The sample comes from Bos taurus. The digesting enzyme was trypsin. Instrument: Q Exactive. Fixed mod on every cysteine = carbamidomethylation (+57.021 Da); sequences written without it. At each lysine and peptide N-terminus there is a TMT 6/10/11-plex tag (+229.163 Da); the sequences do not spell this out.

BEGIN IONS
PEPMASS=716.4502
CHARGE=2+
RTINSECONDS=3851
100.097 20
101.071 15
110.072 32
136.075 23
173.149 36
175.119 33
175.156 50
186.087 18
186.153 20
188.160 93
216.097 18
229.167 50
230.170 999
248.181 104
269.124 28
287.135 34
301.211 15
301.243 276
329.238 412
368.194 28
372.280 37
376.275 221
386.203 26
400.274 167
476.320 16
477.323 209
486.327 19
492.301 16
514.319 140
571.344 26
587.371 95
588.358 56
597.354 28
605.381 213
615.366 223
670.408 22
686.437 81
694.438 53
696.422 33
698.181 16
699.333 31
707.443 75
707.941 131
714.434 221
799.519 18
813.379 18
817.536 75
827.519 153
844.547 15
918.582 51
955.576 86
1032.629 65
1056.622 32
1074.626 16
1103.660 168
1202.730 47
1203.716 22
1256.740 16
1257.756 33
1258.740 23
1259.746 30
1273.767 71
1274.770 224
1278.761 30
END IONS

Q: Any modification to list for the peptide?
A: Nope.

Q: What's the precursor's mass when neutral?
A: 1430.886 Da, where the mass equals 2 times (m/z − 1.00728).

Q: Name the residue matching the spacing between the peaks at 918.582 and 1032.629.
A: Difference 114.047, in line with asparagine (N) (residue mass 114.043).

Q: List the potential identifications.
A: VANTVIQTK, probability 99%

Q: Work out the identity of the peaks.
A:
  230.170 intact tag
  329.238 b1
  301.243 a1
  615.366 b4
  376.275 y1
  714.434 b5
  605.381 y3
  477.323 y2
  1103.660 y8
  400.274 b2
  827.519 b6
  514.319 b3
  707.941 parent-NH3++
  587.371 y3-H2O
  955.576 b7
  686.437 a5
  707.443 parent-H2O++
  817.536 y5
  1032.629 y7
  588.358 y3-NH3
  918.582 y6
  372.280 a2
  287.135 int(ANT)
  696.422 b5-H2O
  1056.622 b8
  269.124 int(ANT-H2O)
  597.354 b4-H2O
  386.203 int(ANTV)
  486.327 a3
  216.097 int(NT)
  186.087 int(AN)
  799.519 y5-H2O
  101.071 imm(Q)

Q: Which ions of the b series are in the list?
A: b1, b2, b3, b4, b5, b6, b7 and b8.

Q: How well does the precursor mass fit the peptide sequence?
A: m/z (calc) = 716.4504; error = -0.3 ppm.

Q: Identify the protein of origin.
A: Inter-alpha-trypsin inhibitor heavy chain 2 (ITIH2, A0AAA9RW75), residues 158 to 166.